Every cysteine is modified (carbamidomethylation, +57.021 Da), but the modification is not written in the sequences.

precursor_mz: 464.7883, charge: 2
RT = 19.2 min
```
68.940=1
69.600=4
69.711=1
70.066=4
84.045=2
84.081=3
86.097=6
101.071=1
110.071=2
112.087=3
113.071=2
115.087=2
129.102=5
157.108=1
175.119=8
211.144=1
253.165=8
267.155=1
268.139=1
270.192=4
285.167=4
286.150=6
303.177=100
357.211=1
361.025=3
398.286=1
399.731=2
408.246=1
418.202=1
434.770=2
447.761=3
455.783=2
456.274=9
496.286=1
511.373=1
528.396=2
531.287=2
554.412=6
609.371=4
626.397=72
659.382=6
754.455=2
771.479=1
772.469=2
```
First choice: IRKIDQR
ID confidence: strong, 90%
Runners-up: none
Chemical formula: C39H73N15O11 | Intensity explained: 85% | Bonds covered: 6 of 6 | Stretches of unproven order: none
What each peak is:
84.045  imm. Q-NH3
84.081  imm. K-NH3
86.097  imm. L/I
101.071  imm. Q
112.087  imm. R-NH3
157.108  y_1-H2O
175.119  y_1
253.165  b_2-NH3
270.192  b_2
285.167  y_2-H2O
286.150  y_2-NH3
303.177  y_2
357.211  internal KID
398.286  b_3
399.731  y_6-NH3^2+
408.246  y_6^2+
418.202  y_3
455.783  parent-H2O^2+
456.274  parent-NH3^2+
511.373  b_4
531.287  y_4
609.371  b_5-NH3
626.397  b_5
659.382  y_5
754.455  b_6

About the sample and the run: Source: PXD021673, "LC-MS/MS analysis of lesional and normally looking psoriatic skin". This one is from Homo sapiens. Cleavage enzyme: trypsin. MS/MS on Q Exactive, fragmentation by HCD.